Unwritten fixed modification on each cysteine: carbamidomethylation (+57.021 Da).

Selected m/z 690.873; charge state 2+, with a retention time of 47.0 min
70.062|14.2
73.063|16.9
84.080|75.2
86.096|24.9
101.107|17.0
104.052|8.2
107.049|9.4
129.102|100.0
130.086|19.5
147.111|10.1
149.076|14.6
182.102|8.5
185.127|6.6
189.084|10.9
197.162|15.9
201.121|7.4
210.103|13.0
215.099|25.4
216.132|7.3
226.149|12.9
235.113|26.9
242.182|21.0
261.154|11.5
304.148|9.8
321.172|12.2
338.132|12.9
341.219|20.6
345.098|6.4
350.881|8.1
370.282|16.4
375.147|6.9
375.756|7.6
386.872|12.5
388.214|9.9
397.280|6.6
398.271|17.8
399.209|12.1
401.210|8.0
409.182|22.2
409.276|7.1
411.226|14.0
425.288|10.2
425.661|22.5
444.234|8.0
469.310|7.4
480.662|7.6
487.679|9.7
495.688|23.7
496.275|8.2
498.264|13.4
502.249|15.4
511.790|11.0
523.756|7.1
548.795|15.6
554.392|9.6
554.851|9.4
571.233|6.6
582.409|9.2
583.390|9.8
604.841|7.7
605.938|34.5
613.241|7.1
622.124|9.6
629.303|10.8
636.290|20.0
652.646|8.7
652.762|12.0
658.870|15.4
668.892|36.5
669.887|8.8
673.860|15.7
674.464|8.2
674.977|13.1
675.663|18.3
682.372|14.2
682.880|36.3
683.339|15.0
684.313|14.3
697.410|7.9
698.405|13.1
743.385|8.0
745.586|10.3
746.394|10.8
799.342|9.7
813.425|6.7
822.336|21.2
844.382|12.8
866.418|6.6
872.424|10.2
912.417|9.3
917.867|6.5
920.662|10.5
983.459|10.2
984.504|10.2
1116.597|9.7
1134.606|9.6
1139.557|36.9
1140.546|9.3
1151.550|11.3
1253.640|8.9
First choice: KIGVAIDFSESSK
Probability: 0.99
Other candidates: -
Chemical formula: C61H101N15O21
Cleavages seen: 7 of 12
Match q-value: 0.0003
Precursor neutral mass: 1379.731 Da
Order not fixed by the main ion series: K1-I2, G3-V4, F8-E10
Identified fragments:
147.11	y1
321.17	y3
684.31	y6
799.34	y7
912.42	y8
983.46	y9
1139.56	y11
242.18	b2
398.27	b4
469.31	b5
697.41	b7
129.10	y1-H2O
130.09	y1-NH3
216.13	y2-H2O
304.15	y3-NH3
101.11	a1
84.08	immonium K-NH3
86.10	immonium L/I

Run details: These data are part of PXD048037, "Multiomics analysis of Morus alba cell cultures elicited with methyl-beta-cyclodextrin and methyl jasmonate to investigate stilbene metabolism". Organism(s): Morus alba. Sample details: material: suspension culture cells; extract: total protein, phenol extraction, tryptic digest. Proteolysis was carried out with trypsin. Acquisition details: instrument 6550 iFunnel Q-TOF LC/MS, fragmentation CID.